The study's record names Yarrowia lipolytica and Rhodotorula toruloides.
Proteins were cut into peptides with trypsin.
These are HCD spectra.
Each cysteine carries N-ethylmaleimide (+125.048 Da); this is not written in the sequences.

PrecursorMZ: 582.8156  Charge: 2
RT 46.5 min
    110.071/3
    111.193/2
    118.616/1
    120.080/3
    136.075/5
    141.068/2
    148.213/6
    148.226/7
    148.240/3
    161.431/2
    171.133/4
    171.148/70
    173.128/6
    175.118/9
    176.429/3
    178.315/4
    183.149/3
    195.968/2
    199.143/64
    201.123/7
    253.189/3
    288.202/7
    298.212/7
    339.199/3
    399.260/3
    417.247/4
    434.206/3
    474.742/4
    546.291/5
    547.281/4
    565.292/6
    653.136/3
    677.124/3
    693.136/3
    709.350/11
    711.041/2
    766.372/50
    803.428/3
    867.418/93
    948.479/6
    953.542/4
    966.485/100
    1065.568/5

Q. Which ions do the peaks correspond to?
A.
175.118	y1+ +R
288.202	y2+ +L
417.247	y3+ +E
546.291	y4+ +E
709.350	y5+ +Y
766.372	y6+ +G
867.418	y7+ +T
966.485	y8+ +V
199.143	b2+ +VV
298.212	b3+ +V
399.260	b4+ +T
948.479	y8-H2O+
474.742	y8-H2O++
171.148	a2+
173.128	internal VT-CO
201.123	internal VT
136.075	imm(Y)

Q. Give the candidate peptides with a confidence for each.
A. VVVTGYEELR
Confidence: very strong, 99%

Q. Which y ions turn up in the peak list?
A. y1, y2, y3, y4, y5, y6, y7 and y8.

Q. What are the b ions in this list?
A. b2, b3 and b4.

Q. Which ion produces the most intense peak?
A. That's y8+ at m/z 966.485, in other words the last 8 residues (VTGYEELR), charge 1+.